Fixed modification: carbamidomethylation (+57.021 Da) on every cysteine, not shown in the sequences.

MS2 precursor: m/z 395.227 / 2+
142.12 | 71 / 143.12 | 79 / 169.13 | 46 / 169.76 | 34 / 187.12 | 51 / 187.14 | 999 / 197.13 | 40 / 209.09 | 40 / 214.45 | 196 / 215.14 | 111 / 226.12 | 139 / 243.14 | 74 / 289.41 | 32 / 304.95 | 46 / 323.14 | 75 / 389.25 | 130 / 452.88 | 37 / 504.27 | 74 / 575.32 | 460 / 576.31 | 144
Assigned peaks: a2 (187.14), b2-H2O (197.13), b2 (215.14), NK internal (243.14), y3 (389.25), y4 (504.27), y5 (575.32)
Top candidate: TLADNKK
Confidence: fairly high, 95%
Modified residues: none | Cleavages seen: 3 of 6 | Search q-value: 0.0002 | Protein match: ATP synthase subunit b (atpF, P9WPV5) | Precursor neutral mass: 788.439 Da | Order not shown by the fragments: T1-L2, N5-K7

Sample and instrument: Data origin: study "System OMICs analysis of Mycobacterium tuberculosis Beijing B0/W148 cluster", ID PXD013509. Derived from Mycobacterium tuberculosis. Recorded for this sample: material: cells; medium: Middlebrook 7H9 with OADC; extract: whole-cell lysate, in-gel trypsin digest. The peptides come from proteins digested with trypsin. The instrument was Q Exactive.